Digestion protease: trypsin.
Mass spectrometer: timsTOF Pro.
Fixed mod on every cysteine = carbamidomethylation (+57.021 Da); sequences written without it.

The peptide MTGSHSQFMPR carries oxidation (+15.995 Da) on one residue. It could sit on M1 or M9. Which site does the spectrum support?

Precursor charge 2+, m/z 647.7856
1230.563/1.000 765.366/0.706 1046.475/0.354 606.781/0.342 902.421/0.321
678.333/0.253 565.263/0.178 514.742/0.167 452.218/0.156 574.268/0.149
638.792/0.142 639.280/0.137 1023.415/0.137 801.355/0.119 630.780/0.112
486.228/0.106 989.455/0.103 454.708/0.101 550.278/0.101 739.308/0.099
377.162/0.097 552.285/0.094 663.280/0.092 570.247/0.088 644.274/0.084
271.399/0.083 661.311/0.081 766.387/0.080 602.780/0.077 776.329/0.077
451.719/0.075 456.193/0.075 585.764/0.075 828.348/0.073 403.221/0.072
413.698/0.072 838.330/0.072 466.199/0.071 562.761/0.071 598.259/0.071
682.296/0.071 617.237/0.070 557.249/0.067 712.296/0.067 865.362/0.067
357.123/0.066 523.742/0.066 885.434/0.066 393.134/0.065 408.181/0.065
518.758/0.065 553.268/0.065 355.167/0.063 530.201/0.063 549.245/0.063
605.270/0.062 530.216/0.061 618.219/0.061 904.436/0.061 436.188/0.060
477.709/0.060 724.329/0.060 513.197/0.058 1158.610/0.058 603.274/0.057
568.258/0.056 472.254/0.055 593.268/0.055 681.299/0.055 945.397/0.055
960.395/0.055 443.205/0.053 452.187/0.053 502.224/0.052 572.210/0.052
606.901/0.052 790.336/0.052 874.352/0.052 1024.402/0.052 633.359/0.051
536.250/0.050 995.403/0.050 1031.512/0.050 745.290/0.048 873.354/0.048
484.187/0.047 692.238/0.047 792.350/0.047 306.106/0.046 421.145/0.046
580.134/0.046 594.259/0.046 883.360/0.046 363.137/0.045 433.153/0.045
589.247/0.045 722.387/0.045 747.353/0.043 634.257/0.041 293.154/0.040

Evidence: y_6 at 765.366, y_7 at 902.421 and y_9 at 1046.475. Fits M1. Does not fit M9. The modification resides on M1; written in full, M[Oxidation]TGSHSQFMPR.

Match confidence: secure
Identified fragments: b_3 306.106, b_4 393.134, y_7-NH3^2+ 443.205, y_7^2+ 451.719, b_5-CH4SO 466.199, y_8-H2O^2+ 486.228, y_9-H2O^2+ 514.742, y_9^2+ 523.742, b_5 530.201, y_4 550.278, y_10-H2O^2+ 565.263, y_10^2+ 574.268, b_6 617.237, p-H2O^2+ 638.792, p-NH3^2+ 639.280, y_5-NH3 661.311, y_5 678.333, b_7 745.290, y_6-H2O 747.353, y_6 765.366, b_8-H2O 874.352, y_7 902.421, y_8 989.455, a_9 995.403, b_9 1023.415, y_9 1046.475